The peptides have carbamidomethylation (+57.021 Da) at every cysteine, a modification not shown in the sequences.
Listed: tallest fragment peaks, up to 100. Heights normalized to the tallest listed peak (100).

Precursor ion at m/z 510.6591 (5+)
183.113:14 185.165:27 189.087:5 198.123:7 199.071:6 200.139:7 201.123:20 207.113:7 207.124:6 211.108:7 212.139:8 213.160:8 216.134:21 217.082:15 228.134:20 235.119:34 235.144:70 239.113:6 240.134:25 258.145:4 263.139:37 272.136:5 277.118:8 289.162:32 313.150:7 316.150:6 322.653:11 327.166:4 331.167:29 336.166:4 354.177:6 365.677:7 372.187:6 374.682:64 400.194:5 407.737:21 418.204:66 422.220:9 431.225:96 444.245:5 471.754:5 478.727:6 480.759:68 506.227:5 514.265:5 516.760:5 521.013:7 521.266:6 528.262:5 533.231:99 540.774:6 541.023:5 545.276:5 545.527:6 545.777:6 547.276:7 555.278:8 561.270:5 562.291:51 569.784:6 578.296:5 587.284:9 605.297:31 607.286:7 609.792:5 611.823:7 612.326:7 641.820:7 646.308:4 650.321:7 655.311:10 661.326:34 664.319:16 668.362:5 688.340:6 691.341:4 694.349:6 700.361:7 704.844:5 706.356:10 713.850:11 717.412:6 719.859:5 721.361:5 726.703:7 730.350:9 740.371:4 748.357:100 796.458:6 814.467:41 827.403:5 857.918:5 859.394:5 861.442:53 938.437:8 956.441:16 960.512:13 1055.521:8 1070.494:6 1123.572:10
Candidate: GSINPHTKFESEVYVLSKDEGGR
Match confidence: 0.99
Mods: none | Calculated mass: 2548.2558 Da | Intensity explained: 77% | Protein match: Elongation factor Tu (tuf, B6ENS0)
Peak identities: int. SI-H2O at 183.113, int. VL-CO at 185.165, int. ES-CO at 189.087, int. SK-H2O at 198.123, int. ES-H2O at 199.071, int. IN-CO at 200.139, int. SI at 201.123, int. PH-CO at 207.124, int. VL at 213.160, int. SK at 216.134, int. ES at 217.082, int. IN at 228.134, int. PH at 235.119, int. VY-CO at 235.144, int. HT at 239.113, b3-H2O at 240.134, b3 at 258.145, int. VY at 263.139, y3-NH3 at 272.136, int. FE at 277.118, y3 at 289.162, int. SEV at 316.150, y6-NH3^2 at 322.653, y6^2 at 331.167, int. PHT at 336.166, b7^2 at 354.177, y7-H2O^2 at 365.677, b4 at 372.187, y7^2 at 374.682, y4-H2O at 400.194, y4 at 418.204, y8-H2O^2 at 422.220, y8^2 at 431.225, int. LSKD at 444.245, y9-H2O^2 at 471.754, y9^2 at 480.759, y5 at 533.231, b10-H2O^2 at 547.276, y10^2 at 562.291, y11^2 at 611.823, y11^2 13C at 612.326, b12-H2O^2 at 655.311, y6 at 661.326, b12^2 at 664.319, y18^3 at 694.349, b13-H2O^2 at 704.844, b13^2 at 713.850, y13^2 at 719.859, y19^3 at 726.703, y7-H2O at 730.350, int. PHTKFE at 740.371, y7 at 748.357, y15^2 at 857.918, y8 at 861.442, y9 at 960.512, y10 at 1123.572

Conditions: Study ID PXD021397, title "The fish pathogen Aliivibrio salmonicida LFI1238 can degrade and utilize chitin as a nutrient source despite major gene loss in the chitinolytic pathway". The sample is from Aliivibrio salmonicida LFI1238. Conditions of this sample: strain: LFI1238; medium: minimal medium with 1% beta-chitin as sole carbon source; time: mid-exponential phase. Digestion: trypsin. Spectra from Q Exactive, fragmentation method HCD.